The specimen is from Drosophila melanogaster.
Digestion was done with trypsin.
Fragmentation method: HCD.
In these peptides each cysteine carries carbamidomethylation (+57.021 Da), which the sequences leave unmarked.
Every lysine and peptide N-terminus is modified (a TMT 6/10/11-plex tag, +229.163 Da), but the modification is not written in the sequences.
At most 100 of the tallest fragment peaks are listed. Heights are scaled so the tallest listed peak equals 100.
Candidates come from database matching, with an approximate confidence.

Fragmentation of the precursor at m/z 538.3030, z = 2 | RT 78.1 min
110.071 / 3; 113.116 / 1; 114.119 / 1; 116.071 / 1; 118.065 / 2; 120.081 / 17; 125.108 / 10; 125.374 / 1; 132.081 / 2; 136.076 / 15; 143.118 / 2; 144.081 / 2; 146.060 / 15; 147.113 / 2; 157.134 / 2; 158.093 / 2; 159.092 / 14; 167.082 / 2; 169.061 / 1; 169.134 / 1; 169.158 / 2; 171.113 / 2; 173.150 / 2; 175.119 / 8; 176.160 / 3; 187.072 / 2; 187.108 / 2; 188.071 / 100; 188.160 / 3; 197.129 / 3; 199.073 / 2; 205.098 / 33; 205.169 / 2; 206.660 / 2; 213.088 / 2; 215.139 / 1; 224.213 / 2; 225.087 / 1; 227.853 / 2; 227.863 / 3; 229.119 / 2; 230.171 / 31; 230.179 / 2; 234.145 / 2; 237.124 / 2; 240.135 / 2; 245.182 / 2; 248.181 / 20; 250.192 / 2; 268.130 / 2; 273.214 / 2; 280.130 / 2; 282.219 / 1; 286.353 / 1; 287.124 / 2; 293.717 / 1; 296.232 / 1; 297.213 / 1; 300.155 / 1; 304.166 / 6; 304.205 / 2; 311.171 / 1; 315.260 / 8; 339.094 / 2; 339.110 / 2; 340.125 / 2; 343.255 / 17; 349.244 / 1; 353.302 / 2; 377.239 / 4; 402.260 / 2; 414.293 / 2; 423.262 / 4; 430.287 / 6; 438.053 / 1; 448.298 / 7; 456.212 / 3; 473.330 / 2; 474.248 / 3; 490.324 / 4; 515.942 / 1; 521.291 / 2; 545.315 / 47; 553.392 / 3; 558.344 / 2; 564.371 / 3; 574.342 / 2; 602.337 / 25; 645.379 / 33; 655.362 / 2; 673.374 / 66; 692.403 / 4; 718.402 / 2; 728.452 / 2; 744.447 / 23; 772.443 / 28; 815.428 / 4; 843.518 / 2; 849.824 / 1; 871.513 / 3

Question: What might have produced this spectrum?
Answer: ISDGAVVW
P(correct): 99%

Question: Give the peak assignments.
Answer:
| m/z | ion |
|---|---|
| 205.098 | y1 |
| 304.166 | y2 |
| 343.255 | b1 |
| 430.287 | b2 |
| 545.315 | b3 |
| 602.337 | b4 |
| 673.374 | b5 |
| 772.443 | b6 |
| 871.513 | b7 |
| 655.362 | b5-H2O |
| 315.260 | a1 |
| 574.342 | a4 |
| 645.379 | a5 |
| 744.447 | a6 |
| 843.518 | a7 |
| 159.092 | imm W |
| 230.171 | intact tag |

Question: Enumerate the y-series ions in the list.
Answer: y1 and y2.